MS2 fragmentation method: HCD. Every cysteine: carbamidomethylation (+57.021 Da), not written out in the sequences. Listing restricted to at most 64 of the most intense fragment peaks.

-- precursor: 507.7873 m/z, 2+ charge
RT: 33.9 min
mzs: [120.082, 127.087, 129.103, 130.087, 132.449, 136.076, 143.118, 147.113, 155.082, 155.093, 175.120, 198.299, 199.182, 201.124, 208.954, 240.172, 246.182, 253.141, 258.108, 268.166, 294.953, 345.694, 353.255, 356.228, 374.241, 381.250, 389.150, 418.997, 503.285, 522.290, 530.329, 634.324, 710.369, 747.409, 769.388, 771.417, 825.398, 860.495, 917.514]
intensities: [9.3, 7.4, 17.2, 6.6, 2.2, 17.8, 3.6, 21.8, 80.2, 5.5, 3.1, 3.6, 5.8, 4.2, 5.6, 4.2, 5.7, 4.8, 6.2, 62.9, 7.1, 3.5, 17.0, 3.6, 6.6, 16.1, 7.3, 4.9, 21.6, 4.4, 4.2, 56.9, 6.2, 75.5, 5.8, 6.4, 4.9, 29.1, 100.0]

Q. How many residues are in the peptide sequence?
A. 9 amino acid residues.

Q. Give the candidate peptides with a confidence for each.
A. PGLIMEQVK (confidence 99%)

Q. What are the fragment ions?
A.
a2+	127.087
y1-H2O+	129.103
y1-NH3+	130.087
y1+	147.113
b2+	155.082
a3+	240.172
y2+	246.182
int(EQ)	258.108
b3+	268.166
a4+	353.255
y3-H2O+	356.228
y3+	374.241
b4+	381.250
int(MEQ)	389.150
y4+	503.285
y5+	634.324
y6+	747.409
b7+	769.388
y7+	860.495
y8+	917.514

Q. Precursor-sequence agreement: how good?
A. We calculate m/z 507.7863, so the error is +2.1 ppm.

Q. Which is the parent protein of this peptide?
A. Mitochondrial import inner membrane translocase subunit Tim13 (TIMM13, Q9Y5L4), residues 19 to 27.